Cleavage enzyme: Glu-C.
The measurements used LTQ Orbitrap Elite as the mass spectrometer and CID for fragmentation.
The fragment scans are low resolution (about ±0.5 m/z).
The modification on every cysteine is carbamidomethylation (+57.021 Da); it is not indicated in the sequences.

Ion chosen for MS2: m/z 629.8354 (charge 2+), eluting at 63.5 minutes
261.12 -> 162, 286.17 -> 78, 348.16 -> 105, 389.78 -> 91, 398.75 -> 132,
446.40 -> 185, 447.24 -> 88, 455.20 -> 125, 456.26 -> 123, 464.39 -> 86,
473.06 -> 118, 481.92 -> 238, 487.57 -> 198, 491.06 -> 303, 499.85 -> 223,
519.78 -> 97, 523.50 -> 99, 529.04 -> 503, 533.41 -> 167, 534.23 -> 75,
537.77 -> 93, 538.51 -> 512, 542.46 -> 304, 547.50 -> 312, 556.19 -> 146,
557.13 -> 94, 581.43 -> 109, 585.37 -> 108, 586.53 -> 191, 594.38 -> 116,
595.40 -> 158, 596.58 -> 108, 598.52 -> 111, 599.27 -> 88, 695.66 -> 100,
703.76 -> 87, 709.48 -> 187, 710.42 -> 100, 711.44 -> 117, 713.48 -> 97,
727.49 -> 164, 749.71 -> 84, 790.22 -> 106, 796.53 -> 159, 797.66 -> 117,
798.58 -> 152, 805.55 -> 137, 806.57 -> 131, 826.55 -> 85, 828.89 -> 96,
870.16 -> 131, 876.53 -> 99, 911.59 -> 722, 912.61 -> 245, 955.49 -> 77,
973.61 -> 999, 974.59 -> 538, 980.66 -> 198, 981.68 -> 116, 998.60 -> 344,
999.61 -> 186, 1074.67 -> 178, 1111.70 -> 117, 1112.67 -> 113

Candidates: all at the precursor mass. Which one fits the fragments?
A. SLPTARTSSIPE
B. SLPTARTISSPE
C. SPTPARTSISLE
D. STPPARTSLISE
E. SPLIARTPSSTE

It's C: SPTPARTSISLE.

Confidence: high, 99%
Explained peaks: y2 (261.12) | y3 (348.16) | y7 (805.55) | y8 (876.53) | y9 (973.61) | y9^2 (487.57) | y10 (1074.67) | y11^2 (586.53) | b3 (286.17) | b7 (711.44) | b8 (798.58) | b9 (911.59) | b10 (998.60) | b11 (1111.70) | y9-H2O (955.49) | y10-H2O^2 (529.04) | b10-H2O (980.66) | b9 13C (912.61) | y9 13C (974.59) | b10-H2O 13C (981.68) | b10 13C (999.61)